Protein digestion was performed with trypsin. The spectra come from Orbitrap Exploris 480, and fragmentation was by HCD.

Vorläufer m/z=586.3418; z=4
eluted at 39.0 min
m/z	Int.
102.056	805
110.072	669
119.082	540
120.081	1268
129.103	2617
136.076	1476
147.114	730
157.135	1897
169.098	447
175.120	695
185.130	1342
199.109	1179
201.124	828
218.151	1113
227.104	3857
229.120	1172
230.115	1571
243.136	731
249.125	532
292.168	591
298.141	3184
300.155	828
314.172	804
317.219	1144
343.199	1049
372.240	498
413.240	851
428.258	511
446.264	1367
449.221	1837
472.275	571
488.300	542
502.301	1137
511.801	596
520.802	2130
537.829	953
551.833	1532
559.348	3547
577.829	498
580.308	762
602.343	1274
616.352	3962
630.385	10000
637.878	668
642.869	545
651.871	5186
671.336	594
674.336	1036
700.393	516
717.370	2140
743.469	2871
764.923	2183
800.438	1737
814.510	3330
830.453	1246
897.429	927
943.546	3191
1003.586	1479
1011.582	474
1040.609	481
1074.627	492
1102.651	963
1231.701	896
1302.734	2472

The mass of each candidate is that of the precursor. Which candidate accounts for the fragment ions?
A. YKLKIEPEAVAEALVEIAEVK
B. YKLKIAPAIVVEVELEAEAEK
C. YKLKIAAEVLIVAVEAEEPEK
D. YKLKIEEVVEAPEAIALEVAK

It is D, YKLKIEEVVEAPEAIALEVAK. The b and y ion matches total 4 for A, 4 for B, 2 for C and 25 for D.

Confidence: firm
Matched peaks: 630.385 y6, 651.871 b11²⁺, 616.352 b10²⁺, 227.104 PE internal, 559.348 y5, 814.510 y8, 943.546 y9, 298.141 EAP internal, 743.469 y7, 129.103 y1-H2O, 1302.734 b11, 764.923 b13²⁺, 520.802 y10²⁺, 157.135 AI-CO internal, 800.438 b14²⁺, 551.833 b9²⁺, 1003.586 b8, 136.076 imm(Y), 446.264 y4, 185.130 AI internal, 199.109 PE-CO internal, 229.120 EV internal, 317.219 y3, 502.301 b8²⁺, 218.151 y2, 1102.651 b9, 1231.701 b10, 413.240 ALEV internal, 201.124 y2-NH3, 300.155 VEA internal, 102.056 imm(E), 314.172 EAI internal, 243.136 IE internal, 147.114 y1, 511.801 y10-H2O²⁺, 292.168 b2, 472.275 y9²⁺, 642.869 b11-H2O²⁺, 700.393 b12²⁺, 428.258 y4-H2O, 372.240 y7²⁺, 1040.609 y10, 169.098 AP internal